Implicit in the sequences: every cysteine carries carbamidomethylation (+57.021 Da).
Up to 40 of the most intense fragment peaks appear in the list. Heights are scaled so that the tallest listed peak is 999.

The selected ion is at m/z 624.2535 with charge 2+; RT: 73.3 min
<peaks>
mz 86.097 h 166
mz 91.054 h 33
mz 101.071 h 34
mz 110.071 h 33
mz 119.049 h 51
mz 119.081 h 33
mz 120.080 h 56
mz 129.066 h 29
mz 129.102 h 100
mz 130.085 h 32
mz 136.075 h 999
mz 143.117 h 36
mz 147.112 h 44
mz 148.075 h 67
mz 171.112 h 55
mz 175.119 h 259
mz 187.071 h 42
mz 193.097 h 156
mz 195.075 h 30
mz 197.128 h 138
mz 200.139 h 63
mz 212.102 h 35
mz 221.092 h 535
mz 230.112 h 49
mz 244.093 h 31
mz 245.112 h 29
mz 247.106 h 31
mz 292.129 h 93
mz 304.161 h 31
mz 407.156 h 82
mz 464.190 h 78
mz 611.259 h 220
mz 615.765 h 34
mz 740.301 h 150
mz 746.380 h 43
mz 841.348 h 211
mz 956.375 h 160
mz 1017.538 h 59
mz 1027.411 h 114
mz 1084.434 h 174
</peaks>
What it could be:
1) YGADTEFCER | 99%
Monoisotopic mass: 1246.4925 Da | Precursor mass error: -0.0 ppm | Bonds covered: 9 of 9 | Measured neutral mass: 1246.492 Da | Residues the ladder does not order: none
Fragment ions:
- int. GA-CO, 101.071
- imm F, 120.080
- int. GA, 129.066
- imm Y, 136.075
- y1, 175.119
- int. AD, 187.071
- a2, 193.097
- b2, 221.092
- int. GAD, 244.093
- b3, 292.129
- y2, 304.161
- b4, 407.156
- y3, 464.190
- y4, 611.259
- y5, 740.301
- y6, 841.348
- y7, 956.375
- y8, 1027.411
- y9, 1084.434

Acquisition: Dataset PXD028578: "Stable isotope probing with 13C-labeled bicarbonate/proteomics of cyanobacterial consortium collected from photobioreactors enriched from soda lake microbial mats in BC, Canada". Digestion enzyme: trypsin. Instrument = Q Exactive; fragmentation = HCD.